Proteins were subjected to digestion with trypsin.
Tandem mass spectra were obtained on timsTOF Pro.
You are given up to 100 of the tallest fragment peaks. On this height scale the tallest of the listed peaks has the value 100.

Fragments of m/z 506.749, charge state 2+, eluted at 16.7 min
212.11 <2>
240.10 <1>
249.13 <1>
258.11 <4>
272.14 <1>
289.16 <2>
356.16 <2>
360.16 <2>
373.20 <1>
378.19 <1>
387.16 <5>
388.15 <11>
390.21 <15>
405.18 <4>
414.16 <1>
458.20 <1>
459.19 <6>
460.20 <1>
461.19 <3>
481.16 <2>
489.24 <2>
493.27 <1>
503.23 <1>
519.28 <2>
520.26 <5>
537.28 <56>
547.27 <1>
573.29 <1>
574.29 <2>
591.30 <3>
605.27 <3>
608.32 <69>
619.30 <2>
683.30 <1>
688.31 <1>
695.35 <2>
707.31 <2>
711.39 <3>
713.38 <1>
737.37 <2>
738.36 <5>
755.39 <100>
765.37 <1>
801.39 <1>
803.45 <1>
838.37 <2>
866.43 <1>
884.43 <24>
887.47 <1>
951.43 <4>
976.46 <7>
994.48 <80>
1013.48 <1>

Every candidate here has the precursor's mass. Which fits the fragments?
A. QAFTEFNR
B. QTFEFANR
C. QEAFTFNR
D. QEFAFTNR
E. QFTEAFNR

Pick D, QEFAFTNR.

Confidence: confident, 99%
What each peak is:
  240.10 b2-H2O
  258.11 b2
  272.14 y2-NH3
  289.16 y2
  378.19 y6++
  387.16 b3-H2O
  388.15 b3-NH3
  390.21 y3
  405.18 b3
  458.20 b4-H2O
  459.19 b4-NH3
  519.28 y4-H2O
  520.26 y4-NH3
  537.28 y4
  591.30 y5-NH3
  605.27 b5-H2O
  608.32 y5
  707.31 b6-NH3
  737.37 y6-H2O
  738.36 y6-NH3
  755.39 y6
  838.37 b7
  866.43 y7-H2O
  884.43 y7